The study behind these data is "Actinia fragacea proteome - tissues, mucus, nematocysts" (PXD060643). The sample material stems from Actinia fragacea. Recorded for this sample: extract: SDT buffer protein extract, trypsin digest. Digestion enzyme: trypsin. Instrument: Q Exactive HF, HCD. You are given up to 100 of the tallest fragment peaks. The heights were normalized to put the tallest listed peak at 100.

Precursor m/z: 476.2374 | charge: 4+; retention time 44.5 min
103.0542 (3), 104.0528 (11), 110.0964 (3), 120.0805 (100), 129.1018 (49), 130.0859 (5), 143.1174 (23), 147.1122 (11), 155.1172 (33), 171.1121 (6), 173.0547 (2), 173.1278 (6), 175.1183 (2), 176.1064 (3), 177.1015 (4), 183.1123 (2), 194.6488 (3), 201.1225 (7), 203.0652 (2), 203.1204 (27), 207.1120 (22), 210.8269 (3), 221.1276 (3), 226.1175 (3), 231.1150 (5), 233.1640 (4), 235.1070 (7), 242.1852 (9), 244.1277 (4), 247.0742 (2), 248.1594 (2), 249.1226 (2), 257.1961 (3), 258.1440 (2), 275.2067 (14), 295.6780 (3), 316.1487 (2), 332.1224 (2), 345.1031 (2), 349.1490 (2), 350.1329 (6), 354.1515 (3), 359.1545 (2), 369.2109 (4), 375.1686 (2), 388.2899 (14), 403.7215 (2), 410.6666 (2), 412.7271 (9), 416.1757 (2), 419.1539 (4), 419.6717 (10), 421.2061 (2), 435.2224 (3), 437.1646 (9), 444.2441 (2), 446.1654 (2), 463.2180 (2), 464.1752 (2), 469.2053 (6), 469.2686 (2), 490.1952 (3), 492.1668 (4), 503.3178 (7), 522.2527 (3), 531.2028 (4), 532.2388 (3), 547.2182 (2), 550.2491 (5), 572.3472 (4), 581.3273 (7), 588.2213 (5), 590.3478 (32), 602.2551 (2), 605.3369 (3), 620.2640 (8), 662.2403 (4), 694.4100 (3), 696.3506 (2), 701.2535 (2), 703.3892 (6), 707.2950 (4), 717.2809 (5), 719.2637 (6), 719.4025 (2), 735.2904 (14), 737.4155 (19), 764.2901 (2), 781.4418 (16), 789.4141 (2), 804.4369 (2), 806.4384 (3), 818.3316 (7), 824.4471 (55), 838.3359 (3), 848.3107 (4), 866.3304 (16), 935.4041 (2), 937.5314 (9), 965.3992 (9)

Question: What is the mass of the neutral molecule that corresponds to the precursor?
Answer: Taking the proton mass 1.00728 off the m/z and then multiplying by 4 gives 1900.920 Da.

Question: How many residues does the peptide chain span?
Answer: Number of residues: 17.

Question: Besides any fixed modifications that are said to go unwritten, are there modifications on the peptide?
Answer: No, there is none to report.

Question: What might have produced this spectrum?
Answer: {"VMDKDGDGFISFSDLKK": "near certain"}

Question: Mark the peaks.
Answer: y1 +K (147.11) | y2 +K (275.21) | y3 +L (388.29) | y3^2 (194.65) | y4 +D (503.32) | y5 +S (590.35) | y5^2 (295.68) | y6 +F (737.42) | y6^2 (369.21) | y7 +S (824.45) | y7^2 (412.73) | y8 +I (937.53) | y8^2 (469.27) | b2 +VM (231.12) | b8 (818.33) | b9 +F (965.40) | y1-H2O (129.10) | y1-NH3 (130.09) | y2-H2O (257.20) | y6-H2O (719.40) | y7-H2O (806.44) | y7-H2O^2 (403.72) | a2 (203.12) | int. DG (173.05) | int. IS-CO (173.13) | int. IS-H2O (183.11) | int. IS (201.12) | int. SD (203.07) | int. SF-CO (207.11) | int. SF (235.11) | int. LK (242.19) | int. DK (244.13) | int. MD (247.07) | int. SDL (316.15) | int. FSD-H2O (332.12) | int. DGDG (345.10) | int. FSD (350.13) | int. DKD (359.15) | int. MDK (375.17) | int. DKDG (416.18) | int. ISFS (435.22) | int. SFSD (437.16) | int. SDLK (444.24) | int. FSDL (463.22) | int. MDKD (490.20) | Imm-M (104.05) | Imm-F (120.08)